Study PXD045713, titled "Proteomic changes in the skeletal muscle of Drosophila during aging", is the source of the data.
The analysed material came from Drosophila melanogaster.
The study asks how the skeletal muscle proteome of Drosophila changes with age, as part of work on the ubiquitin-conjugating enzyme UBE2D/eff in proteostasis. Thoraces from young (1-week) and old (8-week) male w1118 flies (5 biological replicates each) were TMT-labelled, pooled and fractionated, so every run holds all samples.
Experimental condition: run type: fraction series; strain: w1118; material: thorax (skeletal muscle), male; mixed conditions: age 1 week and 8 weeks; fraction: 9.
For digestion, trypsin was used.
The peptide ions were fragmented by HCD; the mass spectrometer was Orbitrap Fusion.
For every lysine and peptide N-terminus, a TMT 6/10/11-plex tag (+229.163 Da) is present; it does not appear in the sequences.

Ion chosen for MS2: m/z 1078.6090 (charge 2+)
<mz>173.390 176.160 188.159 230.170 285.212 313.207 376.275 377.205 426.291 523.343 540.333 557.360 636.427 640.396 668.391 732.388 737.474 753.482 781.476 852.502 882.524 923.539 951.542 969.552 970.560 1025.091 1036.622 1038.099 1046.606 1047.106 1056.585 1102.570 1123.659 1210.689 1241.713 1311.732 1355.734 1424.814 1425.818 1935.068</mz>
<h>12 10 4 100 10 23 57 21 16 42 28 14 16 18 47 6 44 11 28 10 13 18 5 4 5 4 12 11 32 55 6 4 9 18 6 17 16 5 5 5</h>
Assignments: 376.275 y1 | 523.343 y2 | 636.427 y3 | 737.474 y4 | 852.502 y5 | 923.539 y6 | 1036.622 y7 | 1123.659 y8 | 1210.689 y9 | 1311.732 y10 | 1424.814 y11 | 377.205 b1 | 732.388 b4 | 426.291 b2-64 | 540.333 b3-64 | 668.391 b4-64 | 781.476 b5-64 | 882.524 b6-64 | 969.552 b7-64 | 1056.585 b8-64 | 1102.570 b8-18 | 1355.734 b11-64 | 1046.606 parent-64^2 | 230.170 whole tag | 970.560 b7-64 M+1 | 1047.106 parent-64^2 M+1 | 1425.818 y11 M+1
Possible identities:
#1 M[+15.9949]LNQITSSLADTLFK [near certain]
Molecular formula: C90[13C]8H164N20[15N]2O29S
Calculated mass: 2155.1964 Da
Bond coverage: 12 of 14
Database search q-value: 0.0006
Neutral mass: 2155.203 Da
Order not fixed by the main ion series: L2-Q4